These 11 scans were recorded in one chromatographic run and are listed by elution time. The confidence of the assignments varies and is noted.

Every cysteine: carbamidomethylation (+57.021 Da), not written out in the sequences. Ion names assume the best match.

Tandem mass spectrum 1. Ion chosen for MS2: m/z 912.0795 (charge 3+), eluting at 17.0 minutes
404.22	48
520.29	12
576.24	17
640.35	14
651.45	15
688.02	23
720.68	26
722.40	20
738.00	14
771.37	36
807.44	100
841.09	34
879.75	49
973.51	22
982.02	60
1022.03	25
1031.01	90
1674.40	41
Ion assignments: y7 = 807.44, y19-H3PO4(2+) = 1031.01, y7(2+) = 404.22, y14(2+) = 771.37, y14-H3PO4(2+) = 722.40
Top hit: GSTTNDPPKQS[Phospho]PGSTS[Phospho]PKPPHTLSR
Assignment confidence: 40%
Lower-ranked matches: GSTTNDPPKQS[Phospho]PGS[Phospho]TSPKPPHTLSR [10%]; GSTTNDPPKQS[Phospho]PGST[Phospho]SPKPPHTLSR [5%]
Positional isomers that this scan does not fully resolve.

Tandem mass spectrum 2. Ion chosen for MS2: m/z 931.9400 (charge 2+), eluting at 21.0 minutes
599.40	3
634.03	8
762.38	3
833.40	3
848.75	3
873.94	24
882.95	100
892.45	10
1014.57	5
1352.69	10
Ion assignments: prec-H3PO4(2+) = 882.95, y13 = 1352.69, y9 = 1014.57, y5 = 599.40
Top hit: KNS[Phospho]TGSGHSAQELPTIR
Assignment confidence: 30%
Lower-ranked matches: KNST[Phospho]GSGHSAQELPTIR [20%]
Positional isomers that this scan does not fully resolve.

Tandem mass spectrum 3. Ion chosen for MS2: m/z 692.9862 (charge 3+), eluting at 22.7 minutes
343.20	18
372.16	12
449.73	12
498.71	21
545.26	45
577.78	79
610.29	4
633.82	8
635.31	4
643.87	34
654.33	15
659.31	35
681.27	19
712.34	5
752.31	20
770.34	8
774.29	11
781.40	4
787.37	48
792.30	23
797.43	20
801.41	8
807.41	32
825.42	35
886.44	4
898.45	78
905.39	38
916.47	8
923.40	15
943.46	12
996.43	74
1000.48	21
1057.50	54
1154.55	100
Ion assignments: y12 = 1154.55, y12(2+) = 577.78, y11 = 1057.50, y7 = 787.37, y5 = 545.26, b8-H2O = 905.39, y6 = 659.31, b8-H3PO4 = 825.42, b7-H2O = 792.30, y10 = 1000.48, b8 = 923.40, y9 = 943.46, y7-NH3 = 770.34, b7-H3PO4 = 712.34, y8 = 886.44
Top hit: RNPSS[Phospho]STLPGGGVQNPSADR
Assignment confidence: 35%
Lower-ranked matches: RNPS[Phospho]SSTLPGGGVQNPSADR [35%]; RNPSSS[Phospho]TLPGGGVQNPSADR [20%]
Positional isomers that this scan does not fully resolve.

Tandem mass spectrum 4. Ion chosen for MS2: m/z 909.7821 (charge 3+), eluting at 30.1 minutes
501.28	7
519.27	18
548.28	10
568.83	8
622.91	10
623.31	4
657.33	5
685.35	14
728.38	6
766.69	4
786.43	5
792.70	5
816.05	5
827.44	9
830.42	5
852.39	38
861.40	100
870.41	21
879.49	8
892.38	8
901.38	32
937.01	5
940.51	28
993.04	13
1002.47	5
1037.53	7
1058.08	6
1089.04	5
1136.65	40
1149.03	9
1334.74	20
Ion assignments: y11 = 1136.65, y9 = 940.51, y13 = 1334.74, y20-H3PO4(2+) = 993.04, y8 = 827.44, y11(2+) = 568.83, y6 = 657.33, y16-H3PO4(2+) = 786.43
Top hit: STAQQELDGKPAS[Phospho]PTPVIVASHTANK
Assignment confidence: 85%
Lower-ranked matches: none in contention
Precursor mass error: -1.2 ppm
Order not shown by the fragments: S1-S13, P14-T15, P16-V17, V19-A20, S21-K26

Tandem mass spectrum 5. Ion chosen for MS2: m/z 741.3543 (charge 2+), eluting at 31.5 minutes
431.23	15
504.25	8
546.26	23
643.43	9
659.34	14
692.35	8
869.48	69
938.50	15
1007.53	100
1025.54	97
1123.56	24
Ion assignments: y9-H3PO4 = 1025.54, y7 = 869.48, y4 = 546.26, y8-H3PO4 = 938.50, y3 = 431.23, y5 = 659.34
Top hit: TSAVSS[Phospho]PLLDQQR
Assignment confidence: 95%
Lower-ranked matches: none in contention
Precursor mass error: +1.2 ppm
Order not shown by the fragments: T1-S6, P7-L8, Q11-R13

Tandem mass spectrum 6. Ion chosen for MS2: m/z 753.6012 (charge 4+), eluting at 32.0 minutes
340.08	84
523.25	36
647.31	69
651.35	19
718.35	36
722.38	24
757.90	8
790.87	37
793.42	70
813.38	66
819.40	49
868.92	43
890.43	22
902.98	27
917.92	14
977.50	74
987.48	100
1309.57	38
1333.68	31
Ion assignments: y9 = 987.48, b11 = 977.50, b9 = 793.42, y5 = 647.31, y7 = 819.40, y16-H3PO4(2+) = 790.87, internal PGPAEA = 523.25, y6 = 718.35, b15 = 1333.68, b8 = 722.38, y8 = 890.43
Top hit: AAKPGPAEAPSPTASPSGDAS[Phospho]PPATAPYDPR
Assignment confidence: 80%
Lower-ranked matches: AAKPGPAEAPSPTASPS[Phospho]GDASPPATAPYDPR [10%]
Positional isomers that this scan does not fully resolve.

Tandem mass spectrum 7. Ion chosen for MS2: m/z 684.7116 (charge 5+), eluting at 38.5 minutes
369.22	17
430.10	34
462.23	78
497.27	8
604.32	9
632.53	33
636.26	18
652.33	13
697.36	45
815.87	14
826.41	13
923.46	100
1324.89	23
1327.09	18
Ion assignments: y8 = 923.46, y8(2+) = 462.23, y6 = 697.36, y3 = 369.22, y7 = 826.41, y4 = 497.27
Top hit: GTEPS[Phospho]PGGTPQPSRPVS[Phospho]PAGPPEGVPEEAQPPR
Assignment confidence: 20%
Lower-ranked matches: GTEPSPGGT[Phospho]PQPSRPVS[Phospho]PAGPPEGVPEEAQPPR [10%]; GTEPS[Phospho]PGGT[Phospho]PQPSRPVSPAGPPEGVPEEAQPPR [10%]
Positional isomers that this scan does not fully resolve.

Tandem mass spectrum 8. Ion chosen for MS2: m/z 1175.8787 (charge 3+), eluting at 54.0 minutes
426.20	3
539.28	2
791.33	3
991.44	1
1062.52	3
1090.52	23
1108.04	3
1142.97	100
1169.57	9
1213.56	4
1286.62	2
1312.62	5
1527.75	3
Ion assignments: b9 = 1090.52, b10-H2O = 1169.57, y12-H3PO4 = 1312.62, y11-H3PO4 = 1213.56, y14-H3PO4 = 1527.75, a9 = 1062.52, b19(2+) = 1108.04, b6 = 791.33, b11 = 1286.62, y5-H3PO4 = 539.28, b8 = 991.44
Top hit: REDFQDISVPVQEDELSKVEESSEIS[Phospho]PEPK
Assignment confidence: 80%
Lower-ranked matches: REDFQDISVPVQEDELSKVEESS[Phospho]EISPEPK [5%]; REDFQDISVPVQEDELSKVEES[Phospho]SEISPEPK [5%]
Positional isomers that this scan does not fully resolve.

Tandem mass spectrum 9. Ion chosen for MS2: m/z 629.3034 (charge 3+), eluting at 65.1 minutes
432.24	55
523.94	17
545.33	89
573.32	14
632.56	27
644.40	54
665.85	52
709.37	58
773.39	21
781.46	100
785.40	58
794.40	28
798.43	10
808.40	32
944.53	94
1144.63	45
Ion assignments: y7 = 781.46, y5 = 545.33, y13(2+) = 709.37, y6 = 644.40, y12(2+) = 665.85, y10 = 1144.63, y15-H3PO4(2+) = 794.40
Top hit: SLS[Phospho]TSGESLYHVLGLDK
Assignment confidence: 70%
Lower-ranked matches: S[Phospho]LSTSGESLYHVLGLDK [15%]; SLST[Phospho]SGESLYHVLGLDK [10%]
Positional isomers that this scan does not fully resolve.

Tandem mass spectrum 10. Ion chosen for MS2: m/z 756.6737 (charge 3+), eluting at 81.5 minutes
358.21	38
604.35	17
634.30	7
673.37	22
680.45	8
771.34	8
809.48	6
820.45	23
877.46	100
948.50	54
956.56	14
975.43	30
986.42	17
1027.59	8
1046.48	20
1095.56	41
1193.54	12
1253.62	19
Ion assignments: y8-H3PO4 = 877.46, y9-H3PO4 = 948.50, y10-H3PO4 = 1095.56, y3 = 358.21, y8 = 975.43, y7-H3PO4 = 820.45, y6-H3PO4 = 673.37, y9 = 1046.48, y12-H3PO4 = 1253.62, y5 = 604.35, b9-H2O = 986.42, y10 = 1193.54, y6 = 771.34
Top hit: NLIDSMDQSAFAGFS[Phospho]FVNPK
Assignment confidence: 90%
Lower-ranked matches: none in contention
Precursor mass error: +1.0 ppm
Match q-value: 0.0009
Order not shown by the fragments: N1-A10, G13-F14, F16-V17, N18-K20

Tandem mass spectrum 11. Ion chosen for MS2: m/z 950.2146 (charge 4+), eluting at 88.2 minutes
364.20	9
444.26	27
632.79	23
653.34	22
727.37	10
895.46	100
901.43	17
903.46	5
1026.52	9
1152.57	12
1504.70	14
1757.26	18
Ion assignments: y9 = 895.46, y4 = 444.26, y7 = 727.37, y7(2+) = 364.20, y10 = 1026.52, b9 = 903.46
Top hit: APPLPDSPQPLASS[Phospho]PGPWGLEALAGGDLMPAPADPTAR
Assignment confidence: 45%
Lower-ranked matches: APPLPDSPQPLAS[Phospho]SPGPWGLEALAGGDLMPAPADPTAR [10%]
Positional isomers that this scan does not fully resolve.

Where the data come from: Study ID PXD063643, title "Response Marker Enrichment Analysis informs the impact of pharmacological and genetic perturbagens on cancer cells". The sample was obtained from Homo sapiens. Sample details: strain: MV4-11; material: acute myeloid leukaemia cell line cells; health: acute myeloid leukaemia; treatment: cytarabine; dose: 2 µM; time: 2 h; extract: phosphopeptide enrichment (TiO2). Digest: trypsin. Mass spectrometer: Q Exactive.